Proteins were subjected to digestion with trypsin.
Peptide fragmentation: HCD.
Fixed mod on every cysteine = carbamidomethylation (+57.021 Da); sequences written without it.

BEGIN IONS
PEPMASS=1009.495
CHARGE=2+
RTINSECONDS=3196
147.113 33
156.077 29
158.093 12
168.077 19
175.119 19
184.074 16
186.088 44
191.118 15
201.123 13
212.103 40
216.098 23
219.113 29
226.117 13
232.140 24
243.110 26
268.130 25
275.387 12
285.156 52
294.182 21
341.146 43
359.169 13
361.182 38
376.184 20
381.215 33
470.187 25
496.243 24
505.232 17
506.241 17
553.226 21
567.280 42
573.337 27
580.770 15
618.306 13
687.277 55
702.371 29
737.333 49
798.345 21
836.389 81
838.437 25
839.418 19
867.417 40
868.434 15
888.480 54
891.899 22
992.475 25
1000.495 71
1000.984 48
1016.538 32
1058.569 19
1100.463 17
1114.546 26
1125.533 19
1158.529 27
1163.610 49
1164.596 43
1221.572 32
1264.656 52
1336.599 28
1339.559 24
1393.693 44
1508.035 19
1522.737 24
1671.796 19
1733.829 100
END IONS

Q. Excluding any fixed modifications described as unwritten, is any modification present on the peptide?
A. Negative.

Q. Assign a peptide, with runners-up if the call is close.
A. QGVPNEETFQSVELVEGR (99%)

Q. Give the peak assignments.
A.
* 158.093 = a2+
* 168.077 = b2-H2O+
* 175.119 = y1+
* 186.088 = b2+
* 212.103 = PN internal
* 216.098 = QS internal
* 232.140 = y2+
* 268.130 = b3-NH3+
* 285.156 = b3+
* 341.146 = PNE internal
* 361.182 = y3+
* 470.187 = PNEE internal
* 496.243 = b5+
* 573.337 = y5+
* 702.371 = y6+
* 867.417 = y15++
* 888.480 = y8+
* 1000.495 = parent-H2O++
* 1000.984 = parent-NH3++
* 1016.538 = y9+
* 1163.610 = y10+
* 1264.656 = y11+
* 1393.693 = y12+
* 1522.737 = y13+
* 1733.829 = y15+

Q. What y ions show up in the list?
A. y1, y2, y3, y5, y6, y8, y9, y10, y11, y12, y13 and y15.